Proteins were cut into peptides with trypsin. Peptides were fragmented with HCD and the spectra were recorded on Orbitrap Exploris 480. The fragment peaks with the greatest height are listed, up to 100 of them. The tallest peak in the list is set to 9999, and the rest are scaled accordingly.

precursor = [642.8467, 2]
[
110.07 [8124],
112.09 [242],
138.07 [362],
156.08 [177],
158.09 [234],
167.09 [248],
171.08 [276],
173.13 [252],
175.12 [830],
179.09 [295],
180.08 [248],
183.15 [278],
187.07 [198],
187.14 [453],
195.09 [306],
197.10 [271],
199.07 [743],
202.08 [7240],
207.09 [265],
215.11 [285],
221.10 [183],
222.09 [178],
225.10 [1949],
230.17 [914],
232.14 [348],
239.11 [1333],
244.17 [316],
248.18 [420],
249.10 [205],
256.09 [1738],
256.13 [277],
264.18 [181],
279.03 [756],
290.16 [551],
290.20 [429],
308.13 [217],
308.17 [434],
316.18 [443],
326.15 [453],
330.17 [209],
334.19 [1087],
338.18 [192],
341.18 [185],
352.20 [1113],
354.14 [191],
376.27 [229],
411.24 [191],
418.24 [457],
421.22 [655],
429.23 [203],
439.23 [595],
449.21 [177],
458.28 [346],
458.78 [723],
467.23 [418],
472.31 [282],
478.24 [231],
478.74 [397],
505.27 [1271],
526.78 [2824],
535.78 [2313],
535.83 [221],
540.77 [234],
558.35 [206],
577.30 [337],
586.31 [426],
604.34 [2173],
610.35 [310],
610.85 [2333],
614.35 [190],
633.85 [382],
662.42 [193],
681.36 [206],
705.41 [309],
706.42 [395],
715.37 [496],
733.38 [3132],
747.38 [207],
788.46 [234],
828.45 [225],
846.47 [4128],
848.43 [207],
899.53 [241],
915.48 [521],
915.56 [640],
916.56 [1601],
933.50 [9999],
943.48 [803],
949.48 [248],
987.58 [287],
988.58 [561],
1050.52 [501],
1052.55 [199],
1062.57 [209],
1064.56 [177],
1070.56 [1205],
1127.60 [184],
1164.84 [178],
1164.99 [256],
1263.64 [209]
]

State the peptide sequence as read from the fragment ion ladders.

From precursor m/z 642.8467 and charge 2+, the neutral mass comes to 1283.679 Da.

y series, read from the C-terminus, beginning at water plus a proton (19.018):
y1 175.12: +156.10 = R
y2 232.14: +57.02 = G
y4 418.24: +186.10 = possibly S + V
y5 505.27: +87.03 = S
y6 604.34: +99.07 = V
y7 733.38: +129.04 = E
y8 846.47: +113.09 = L/I
y9 933.50: +87.03 = S
y10 1070.56: +137.06 = H
End of the y ladder to MH+: 214.13 = possibly L/I + T

Beginning at a proton (1.007), read the b ions from the N-terminus:
b ion 352.20: +351.19 = an unresolved gap
b ion 439.23: +87.03 = S
b ion 681.36: +242.13 = possibly E + L/I

Combined: <gap 214.13>HSLEVS<gap 186.10>GR. These steps give only the mass of each gap. Mass does not tell L from I, so L stands for either.

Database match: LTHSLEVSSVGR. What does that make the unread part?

Gap 214.13 -> LT (214.132)
Gap 186.10 -> SV (186.100)
Calculated mass 1283.683 Da; observed 1283.679 Da.

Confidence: confident
Ions assigned: 175.12 is y1, 232.14 is y2, 418.24 is y4, 505.27 is y5, 604.34 is y6, 733.38 is y7, 846.47 is y8, 933.50 is y9, 1070.56 is y10, 535.78 is y10^2, 586.31 is y11^2, 352.20 is b3, 439.23 is b4, 681.36 is b6, 341.18 is b6^2, 158.09 is y1-17, 215.11 is y2-17, 715.37 is y7-18, 828.45 is y8-18, 915.48 is y9-18, 1052.55 is y10-18, 526.78 is y10-18^2, 577.30 is y11-18^2, 334.19 is b3-18, 421.22 is b4-18, 187.14 is a2, 411.24 is a4, 633.85 is precursor-18^2, 197.10 is int. HS-28, 207.09 is int. HS-18, 221.10 is int. TH-18, 225.10 is int. HS, 239.11 is int. TH, 308.13 is int. THS-18, 326.15 is int. THS, 330.17 is int. SLE, 338.18 is int. HSL, 429.23 is int. SLEV, 467.23 is int. HSLE, 110.07 is imm(H), 112.09 is imm(R-17)